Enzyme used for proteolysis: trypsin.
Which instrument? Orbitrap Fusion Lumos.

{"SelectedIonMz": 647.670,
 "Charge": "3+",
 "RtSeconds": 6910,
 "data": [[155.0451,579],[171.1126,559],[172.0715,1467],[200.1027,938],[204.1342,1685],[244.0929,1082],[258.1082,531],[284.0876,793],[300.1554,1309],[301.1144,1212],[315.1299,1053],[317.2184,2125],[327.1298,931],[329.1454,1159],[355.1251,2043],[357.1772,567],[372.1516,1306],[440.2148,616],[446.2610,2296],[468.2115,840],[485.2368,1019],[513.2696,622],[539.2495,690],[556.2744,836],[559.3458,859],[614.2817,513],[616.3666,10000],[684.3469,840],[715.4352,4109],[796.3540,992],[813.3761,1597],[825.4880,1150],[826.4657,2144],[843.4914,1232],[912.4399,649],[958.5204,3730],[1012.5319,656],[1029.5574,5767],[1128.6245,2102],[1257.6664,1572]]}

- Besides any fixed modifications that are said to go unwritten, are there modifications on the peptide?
  No modification to report.

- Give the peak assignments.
  155.0451 b2-NH3
171.1126 int VA
172.0715 b2
200.1027 int AQ
204.1342 y2
244.0929 int NE
258.1082 int QE
284.0876 b3-NH3
300.1554 int EVA
301.1144 b3
315.1299 int NEA
317.2184 y3
329.1454 int AQE
355.1251 b4-NH3
357.1772 int QEV
372.1516 b4
446.2610 y4
468.2115 b5-NH3
485.2368 b5
539.2495 b6-NH3
556.2744 b6
559.3458 y5
616.3666 y6
715.4352 y7
796.3540 b8-NH3
813.3761 b8
825.4880 y8-H2O
826.4657 y8-NH3
843.4914 y8
912.4399 b9
958.5204 y9
1012.5319 y10-NH3
1029.5574 y10
1128.6245 y11
1257.6664 y12

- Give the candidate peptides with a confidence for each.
  - GNEALAQEVADQVGIELGK (prob. 0.99)

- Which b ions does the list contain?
  b2, b3, b4, b5, b6, b8 and b9.

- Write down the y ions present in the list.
  y2, y3, y4, y5, y6, y7, y8, y9, y10, y11 and y12.

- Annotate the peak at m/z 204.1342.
  The peak at m/z 204.1342 is assigned to y2, which represents the last 2 residues (GK), charge 1+.

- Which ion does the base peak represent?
  The ion y6 accounts for m/z 616.3666: the last 6 residues (GIELGK), charge 1+.